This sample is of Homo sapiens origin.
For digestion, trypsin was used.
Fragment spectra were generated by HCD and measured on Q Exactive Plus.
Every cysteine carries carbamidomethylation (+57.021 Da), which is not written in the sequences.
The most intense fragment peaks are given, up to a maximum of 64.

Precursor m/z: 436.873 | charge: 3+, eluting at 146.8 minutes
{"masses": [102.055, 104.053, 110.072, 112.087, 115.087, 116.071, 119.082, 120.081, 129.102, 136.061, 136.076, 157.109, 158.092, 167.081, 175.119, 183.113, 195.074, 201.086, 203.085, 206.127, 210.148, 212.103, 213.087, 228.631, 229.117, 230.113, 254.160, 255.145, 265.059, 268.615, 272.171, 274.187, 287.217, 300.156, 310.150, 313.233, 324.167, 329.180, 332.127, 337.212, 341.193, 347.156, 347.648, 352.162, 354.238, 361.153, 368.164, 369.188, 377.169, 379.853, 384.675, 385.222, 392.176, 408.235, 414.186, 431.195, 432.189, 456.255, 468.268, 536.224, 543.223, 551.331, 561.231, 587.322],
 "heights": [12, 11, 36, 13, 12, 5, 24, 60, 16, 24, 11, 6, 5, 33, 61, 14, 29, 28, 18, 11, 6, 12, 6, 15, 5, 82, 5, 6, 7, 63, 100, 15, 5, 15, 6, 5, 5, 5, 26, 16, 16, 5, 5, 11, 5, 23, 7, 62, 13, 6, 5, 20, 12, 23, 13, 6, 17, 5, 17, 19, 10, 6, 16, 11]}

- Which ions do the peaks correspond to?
  175.119 y1 +R | 272.171 y2 +P | 536.224 y4 +PS[Phospho] | 268.615 y4^2 | 230.113 b2 +TQ | 361.153 b3 +M | 432.189 b4 +A | 561.231 b5 +E | 157.109 y1-H2O | 158.092 y1-NH3 | 254.160 y2-H2O | 255.145 y2-NH3 | 341.193 y3-H3PO4 | 551.331 y5-H3PO4 | 212.103 b2-H2O | 213.087 b2-NH3 | 543.223 b5-H2O | 431.195 prec-NH3^3 | 201.086 internal-AE | 203.085 internal-MA | 229.117 internal-EV | 265.059 internal-PS[Phospho] | 300.156 internal-AEV | 332.127 internal-MAE | 102.055 immonium E | 104.053 immonium M | 112.087 immonium R-NH3

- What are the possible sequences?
  TQMAEVLPS[Phospho]PR
Confidence: 0.99
Other candidates: none

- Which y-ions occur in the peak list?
  y1, y2 and y4.